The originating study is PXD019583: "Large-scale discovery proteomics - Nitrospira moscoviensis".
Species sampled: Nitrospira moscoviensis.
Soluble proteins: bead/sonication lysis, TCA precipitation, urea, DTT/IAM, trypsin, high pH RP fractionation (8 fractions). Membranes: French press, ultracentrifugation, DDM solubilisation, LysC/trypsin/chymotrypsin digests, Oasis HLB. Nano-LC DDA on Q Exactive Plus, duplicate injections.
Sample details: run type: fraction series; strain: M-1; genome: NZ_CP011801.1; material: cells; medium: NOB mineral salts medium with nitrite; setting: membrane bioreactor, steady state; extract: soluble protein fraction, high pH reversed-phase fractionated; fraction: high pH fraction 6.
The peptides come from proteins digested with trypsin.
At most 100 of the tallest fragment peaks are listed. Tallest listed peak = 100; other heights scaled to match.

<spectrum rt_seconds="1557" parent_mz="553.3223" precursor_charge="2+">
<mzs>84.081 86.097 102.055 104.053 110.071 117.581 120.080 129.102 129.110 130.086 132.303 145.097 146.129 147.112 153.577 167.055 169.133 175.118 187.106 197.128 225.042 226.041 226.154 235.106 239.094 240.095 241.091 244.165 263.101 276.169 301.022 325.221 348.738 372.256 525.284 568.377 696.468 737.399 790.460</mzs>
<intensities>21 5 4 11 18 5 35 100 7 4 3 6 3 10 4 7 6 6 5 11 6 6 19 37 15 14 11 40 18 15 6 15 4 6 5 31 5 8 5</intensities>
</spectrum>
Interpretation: DFFKPVKPK - confident, 99%
Modifications: none
Chemical formula: C55H84N12O12
Precursor mass error: -2.8 ppm
Share of listed intensity explained: 64%
Cleavages seen: 6 of 8
Source protein: Threonine synthase (thrC, A0A0K2GD70)
Protein's organism: Nitrospira moscoviensis
Residues the ladder does not order: D1-F2, P5-V6
Peak annotations: [(147.112, "y1"), (244.165, "y2"), (372.256, "y3"), (568.377, "y5"), (696.468, "y6"), (348.738, "y6(2+)"), (263.101, "b2"), (129.102, "y1-H2O"), (130.086, "y1-NH3"), (226.154, "y2-H2O"), (235.106, "a2"), (325.221, "internal KPV"), (84.081, "imm(K-NH3)"), (120.080, "imm(F)")]